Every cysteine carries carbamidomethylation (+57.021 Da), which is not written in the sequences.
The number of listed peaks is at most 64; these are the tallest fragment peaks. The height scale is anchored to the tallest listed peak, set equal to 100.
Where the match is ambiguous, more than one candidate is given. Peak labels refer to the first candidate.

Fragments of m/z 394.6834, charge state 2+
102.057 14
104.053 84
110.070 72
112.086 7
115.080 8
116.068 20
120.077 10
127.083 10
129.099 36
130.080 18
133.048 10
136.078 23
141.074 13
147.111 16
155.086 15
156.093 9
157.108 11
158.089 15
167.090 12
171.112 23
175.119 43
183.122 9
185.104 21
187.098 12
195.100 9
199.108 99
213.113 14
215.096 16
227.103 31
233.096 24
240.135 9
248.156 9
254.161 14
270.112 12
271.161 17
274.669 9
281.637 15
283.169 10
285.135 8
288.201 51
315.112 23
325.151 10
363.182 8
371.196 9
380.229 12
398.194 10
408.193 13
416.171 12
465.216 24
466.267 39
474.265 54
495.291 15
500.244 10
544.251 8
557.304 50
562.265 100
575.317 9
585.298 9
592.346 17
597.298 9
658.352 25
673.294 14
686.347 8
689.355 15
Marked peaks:
- y1 +K, 147.11
- y2 +T, 248.16
- y3 +C, 408.19
- y4 +G, 465.22
- y5 +P, 562.27
- y5^2+, 281.64
- b2 +PE, 227.10
- y5-H2O, 544.25
- y6-H2O, 673.29
- a2, 199.11
- int. PGC, 315.11
Interpretation: PEPGCTK, probability 0.98
Modified residues: only the fixed ones; Precursor mass error: -1.5 ppm; Intensity explained: 26%; Bonds covered: 5 of 6; Source protein: Small proline-rich protein 3 (SPRR3, Q9UBC9); Organism: Homo sapiens; Neutral mass: 787.352 Da; Termini: one end was not made by the enzyme

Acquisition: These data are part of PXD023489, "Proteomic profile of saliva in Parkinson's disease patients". Organism of origin: Homo sapiens. The sample: material: saliva. Digestion enzyme: trypsin. These spectra were measured on Q Exactive.